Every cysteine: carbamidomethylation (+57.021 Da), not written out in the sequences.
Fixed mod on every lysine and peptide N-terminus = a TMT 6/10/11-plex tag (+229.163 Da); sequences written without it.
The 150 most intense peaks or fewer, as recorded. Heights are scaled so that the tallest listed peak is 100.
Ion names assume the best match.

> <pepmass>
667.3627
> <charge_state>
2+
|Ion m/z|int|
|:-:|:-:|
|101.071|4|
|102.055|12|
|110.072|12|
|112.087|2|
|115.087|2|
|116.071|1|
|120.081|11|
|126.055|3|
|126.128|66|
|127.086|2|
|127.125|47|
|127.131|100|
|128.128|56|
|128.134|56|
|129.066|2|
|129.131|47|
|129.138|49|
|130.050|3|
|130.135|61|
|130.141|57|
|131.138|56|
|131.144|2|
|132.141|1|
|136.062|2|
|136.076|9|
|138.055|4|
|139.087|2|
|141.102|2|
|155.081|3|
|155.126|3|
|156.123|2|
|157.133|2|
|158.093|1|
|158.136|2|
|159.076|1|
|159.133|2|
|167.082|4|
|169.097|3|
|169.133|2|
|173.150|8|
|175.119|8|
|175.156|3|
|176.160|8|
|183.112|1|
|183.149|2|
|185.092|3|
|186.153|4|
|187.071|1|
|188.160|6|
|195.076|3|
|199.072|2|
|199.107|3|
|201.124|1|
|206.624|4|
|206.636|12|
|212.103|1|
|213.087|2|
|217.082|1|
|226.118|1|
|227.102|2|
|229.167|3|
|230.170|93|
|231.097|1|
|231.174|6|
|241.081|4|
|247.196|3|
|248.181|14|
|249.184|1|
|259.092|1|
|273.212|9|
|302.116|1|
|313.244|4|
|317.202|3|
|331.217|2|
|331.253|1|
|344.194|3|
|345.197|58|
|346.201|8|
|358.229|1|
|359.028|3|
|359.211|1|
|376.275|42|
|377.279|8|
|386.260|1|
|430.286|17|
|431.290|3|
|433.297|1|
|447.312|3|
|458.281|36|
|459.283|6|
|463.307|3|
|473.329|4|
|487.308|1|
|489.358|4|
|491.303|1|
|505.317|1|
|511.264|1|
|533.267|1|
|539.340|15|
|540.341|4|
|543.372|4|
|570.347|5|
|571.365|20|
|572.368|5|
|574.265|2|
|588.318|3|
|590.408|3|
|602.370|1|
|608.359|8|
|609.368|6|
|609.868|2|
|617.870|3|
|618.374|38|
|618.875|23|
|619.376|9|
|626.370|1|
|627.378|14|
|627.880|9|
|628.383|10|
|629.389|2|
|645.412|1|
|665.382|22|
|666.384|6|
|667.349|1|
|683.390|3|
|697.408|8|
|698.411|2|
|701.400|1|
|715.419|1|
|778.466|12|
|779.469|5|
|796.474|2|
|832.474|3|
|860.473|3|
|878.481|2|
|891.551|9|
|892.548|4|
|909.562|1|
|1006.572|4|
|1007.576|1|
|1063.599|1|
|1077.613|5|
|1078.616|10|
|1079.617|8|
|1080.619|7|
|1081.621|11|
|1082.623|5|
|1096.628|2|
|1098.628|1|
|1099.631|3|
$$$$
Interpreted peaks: {"376.275": "y1", "539.340": "y2", "345.197": "b1", "458.281": "b2", "571.365": "b3", "608.359": "y3-H3PO4", "665.382": "y4-H3PO4", "778.466": "y5-H3PO4", "891.551": "y6-H3PO4", "697.408": "b5-H3PO4", "860.473": "b6-H3PO4", "317.202": "a1", "430.286": "a2", "543.372": "a3", "618.374": "precursor-H3PO4^2+", "136.076": "imm Y", "230.170": "tag ion", "126.128": "reporter", "127.125": "reporter", "127.131": "reporter", "128.128": "reporter", "128.134": "reporter", "129.131": "reporter", "129.138": "reporter", "130.135": "reporter", "130.141": "reporter", "131.138": "reporter", "131.144": "reporter", "132.141": "reporter iso1", "231.174": "tag ion iso1", "346.201": "b1 iso1", "377.279": "y1 iso1", "431.290": "a2 iso1", "459.283": "b2 iso1", "540.341": "y2 iso1", "572.368": "b3 iso1", "609.368": "y3-H3PO4 iso1", "618.875": "precursor-H3PO4^2+ iso1", "619.376": "precursor-H3PO4^2+ iso2", "666.384": "y4-H3PO4 iso1", "698.411": "b5-H3PO4 iso1", "779.469": "y5-H3PO4 iso1", "892.548": "y6-H3PO4 iso1"}
Likeliest peptide: DIIGS[Phospho]YK
Reliability: confident
Mods: phosphorylation on S5
Theoretical neutral mass: 1332.7096 Da
Intensity explained: 75%
Backbone bonds with an ion: 5 of 6
From protein: TBC1 domain family member 2B (TBC1D2B, Q9UPU7)
Precursor neutral mass: 1332.711 Da
Order not shown by the fragments: G4-S5

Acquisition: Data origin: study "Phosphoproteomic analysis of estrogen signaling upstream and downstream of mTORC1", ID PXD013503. In terms of species, the sample is from Homo sapiens. Sample details: strain: MCF-7; material: cells; mixed conditions: estrogen; estrogen plus rapamycin. Spectrometer: Q Exactive.